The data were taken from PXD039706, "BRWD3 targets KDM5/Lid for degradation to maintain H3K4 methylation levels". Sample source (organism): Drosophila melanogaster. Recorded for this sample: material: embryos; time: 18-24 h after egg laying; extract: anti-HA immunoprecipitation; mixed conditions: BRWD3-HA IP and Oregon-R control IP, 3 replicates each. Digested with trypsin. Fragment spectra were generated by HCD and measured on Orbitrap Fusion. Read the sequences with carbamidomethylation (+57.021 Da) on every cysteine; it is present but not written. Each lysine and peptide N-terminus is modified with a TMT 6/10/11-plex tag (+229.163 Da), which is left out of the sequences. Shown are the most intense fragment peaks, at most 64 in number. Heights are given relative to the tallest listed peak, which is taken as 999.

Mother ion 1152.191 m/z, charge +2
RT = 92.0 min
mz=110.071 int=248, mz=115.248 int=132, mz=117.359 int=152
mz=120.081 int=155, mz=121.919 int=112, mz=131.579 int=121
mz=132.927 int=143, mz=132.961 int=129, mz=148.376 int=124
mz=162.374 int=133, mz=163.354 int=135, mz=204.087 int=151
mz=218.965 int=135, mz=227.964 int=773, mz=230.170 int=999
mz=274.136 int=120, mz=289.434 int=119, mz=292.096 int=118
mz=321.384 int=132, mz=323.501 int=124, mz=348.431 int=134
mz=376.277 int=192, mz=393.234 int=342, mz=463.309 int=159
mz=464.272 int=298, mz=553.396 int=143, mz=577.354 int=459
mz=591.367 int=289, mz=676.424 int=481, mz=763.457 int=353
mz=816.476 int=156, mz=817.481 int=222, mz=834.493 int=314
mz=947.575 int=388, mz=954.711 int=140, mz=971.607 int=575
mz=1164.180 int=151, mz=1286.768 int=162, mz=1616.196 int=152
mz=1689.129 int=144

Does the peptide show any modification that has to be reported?
No, none.

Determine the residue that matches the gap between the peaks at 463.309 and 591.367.
Delta = 128.058; match: glutamine (Q) (residue mass 128.059).

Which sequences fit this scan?
YALVSAIAASGVPALVQSK - 99%

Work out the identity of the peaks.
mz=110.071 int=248 unassigned, mz=115.248 int=132 unassigned, mz=117.359 int=152 unassigned
mz=120.081 int=155 unassigned, mz=121.919 int=112 unassigned, mz=131.579 int=121 unassigned
mz=132.927 int=143 unassigned, mz=132.961 int=129 unassigned, mz=148.376 int=124 unassigned
mz=162.374 int=133 unassigned, mz=163.354 int=135 unassigned, mz=204.087 int=151 unassigned
mz=218.965 int=135 unassigned, mz=227.964 int=773 unassigned, mz=230.170 int=999 intact tag
mz=274.136 int=120 unassigned, mz=289.434 int=119 unassigned, mz=292.096 int=118 unassigned
mz=321.384 int=132 unassigned, mz=323.501 int=124 unassigned, mz=348.431 int=134 unassigned
mz=376.277 int=192 y1, mz=393.234 int=342 b1, mz=463.309 int=159 y2
mz=464.272 int=298 b2, mz=553.396 int=143 unassigned, mz=577.354 int=459 b3
mz=591.367 int=289 y3, mz=676.424 int=481 b4, mz=763.457 int=353 b5
mz=816.476 int=156 b6-H2O, mz=817.481 int=222 unassigned, mz=834.493 int=314 b6
mz=947.575 int=388 b7, mz=954.711 int=140 unassigned, mz=971.607 int=575 y7
mz=1164.180 int=151 unassigned, mz=1286.768 int=162 unassigned, mz=1616.196 int=152 unassigned
mz=1689.129 int=144 unassigned

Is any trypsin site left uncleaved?
No site was missed.

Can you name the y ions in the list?
y1, y2, y3 and y7.

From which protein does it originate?
Large ribosomal subunit protein uL4 (RpL4, P09180), residues 125 to 143; the same sequence is also encoded elsewhere (other genes: 1).

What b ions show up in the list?
b1, b2, b3, b4, b5, b6 and b7.